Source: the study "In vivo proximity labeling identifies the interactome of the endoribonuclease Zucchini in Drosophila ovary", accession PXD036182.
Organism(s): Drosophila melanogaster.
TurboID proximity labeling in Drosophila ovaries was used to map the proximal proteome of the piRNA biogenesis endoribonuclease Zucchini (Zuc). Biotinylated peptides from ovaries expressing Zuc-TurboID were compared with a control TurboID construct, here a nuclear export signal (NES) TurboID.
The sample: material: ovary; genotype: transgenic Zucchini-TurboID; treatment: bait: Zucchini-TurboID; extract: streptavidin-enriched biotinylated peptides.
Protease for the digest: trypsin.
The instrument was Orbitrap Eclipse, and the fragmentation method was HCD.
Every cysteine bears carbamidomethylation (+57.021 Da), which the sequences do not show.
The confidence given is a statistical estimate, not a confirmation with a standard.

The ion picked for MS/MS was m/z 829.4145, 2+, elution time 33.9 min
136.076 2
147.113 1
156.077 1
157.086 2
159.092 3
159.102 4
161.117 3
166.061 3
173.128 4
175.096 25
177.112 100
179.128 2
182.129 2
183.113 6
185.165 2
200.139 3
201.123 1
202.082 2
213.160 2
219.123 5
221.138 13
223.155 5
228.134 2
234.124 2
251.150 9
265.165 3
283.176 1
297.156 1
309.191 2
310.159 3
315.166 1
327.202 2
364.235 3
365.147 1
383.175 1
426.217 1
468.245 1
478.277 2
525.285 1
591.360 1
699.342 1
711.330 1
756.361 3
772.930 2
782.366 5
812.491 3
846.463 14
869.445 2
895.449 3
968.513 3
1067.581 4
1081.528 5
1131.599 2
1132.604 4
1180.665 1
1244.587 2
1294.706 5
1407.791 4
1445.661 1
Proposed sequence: VLNSYWIAQDASYK
Certainty: probable, 90%
Mods: none; Explained intensity: 12%; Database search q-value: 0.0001; Source protein: Large ribosomal subunit protein eL15 (RpL15, O17445); Position in protein: 115-128; Observed mass: 1656.814 Da; Order not shown by the fragments: V1-L2, Q9-D10, A11-Y13
Matched peaks: 147.113: y1+, 468.245: y4+, 711.330: y6+, 782.366: y7+, 895.449: y8+, 1081.528: y9+, 1244.587: y10+, 1445.661: y12+, 213.160: b2+, 327.202: b3+, 383.175: y7-NH3++, 309.191: b3-H2O+, 185.165: a2+, 136.076: Imm-Y, 159.092: Imm-W